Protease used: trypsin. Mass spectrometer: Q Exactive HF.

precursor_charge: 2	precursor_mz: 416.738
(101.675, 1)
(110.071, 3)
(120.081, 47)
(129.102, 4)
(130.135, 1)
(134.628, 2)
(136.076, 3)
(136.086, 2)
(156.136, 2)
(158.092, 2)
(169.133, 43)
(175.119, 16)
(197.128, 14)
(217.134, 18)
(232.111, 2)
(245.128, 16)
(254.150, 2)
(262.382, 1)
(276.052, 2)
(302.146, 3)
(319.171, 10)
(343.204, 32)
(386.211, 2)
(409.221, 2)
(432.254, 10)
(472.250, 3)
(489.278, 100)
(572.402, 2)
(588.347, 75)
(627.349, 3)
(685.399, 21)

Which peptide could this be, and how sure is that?
FPVGLGSR
Confidence: 99%

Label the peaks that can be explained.
imm F at 120.081, y1-NH3 at 158.092, int. PV-CO at 169.133, y1 at 175.119, int. PV at 197.128, a2 at 217.134, b2 at 245.128, int. PVG at 254.150, y3-NH3 at 302.146, y3 at 319.171, y7²⁺ at 343.204, y4 at 432.254, y5-NH3 at 472.250, y5 at 489.278, y6 at 588.347, y7 at 685.399